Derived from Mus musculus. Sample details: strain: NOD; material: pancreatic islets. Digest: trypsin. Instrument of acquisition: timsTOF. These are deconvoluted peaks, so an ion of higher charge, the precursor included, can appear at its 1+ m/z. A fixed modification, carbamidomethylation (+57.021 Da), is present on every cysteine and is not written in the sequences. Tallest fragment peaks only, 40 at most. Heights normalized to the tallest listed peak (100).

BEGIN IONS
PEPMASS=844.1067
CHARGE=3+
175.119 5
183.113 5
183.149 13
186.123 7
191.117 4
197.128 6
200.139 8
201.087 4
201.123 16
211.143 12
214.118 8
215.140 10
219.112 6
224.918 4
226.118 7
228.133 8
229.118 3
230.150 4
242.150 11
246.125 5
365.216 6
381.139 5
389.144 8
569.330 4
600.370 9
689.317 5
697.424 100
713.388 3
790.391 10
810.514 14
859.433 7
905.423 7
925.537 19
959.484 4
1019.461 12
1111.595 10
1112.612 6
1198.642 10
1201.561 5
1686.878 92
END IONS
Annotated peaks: 697.42 -> y7; 925.54 -> y9; 201.12 -> int IS; 810.51 -> y8; 183.15 -> int LP-CO; 1019.46 -> b9; 211.14 -> int LP; 242.15 -> int LQ; 790.39 -> b7; 215.14 -> y4-NH3^2+; 1198.64 -> y11; 1111.60 -> y10; 600.37 -> y6; 228.13 -> int NI; 389.14 -> int SWD; 200.14 -> int NI-CO; 905.42 -> b8; 365.22 -> int LPPG; 219.11 -> b2; 183.11 -> int IS-H2O; 1201.56 -> b11-H2O; 191.12 -> a2; 229.12 -> int DL
Assignment: FALQCAVDNISLSWDLPPGLSVK
Chance of being right: 0.90
Mods: only the fixed ones
Formula: C115H180N28O34S
Explained intensity: 63%
Bond coverage: 10 of 22
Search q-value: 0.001
Protein: von Willebrand factor A domain-containing protein 5A (Vwa5a, Q99KC8)
Position in protein: 460-482
Protein's organism: Mus musculus
Order taken from the database: F1-A2, L3-V7, I10-L12, P18-K23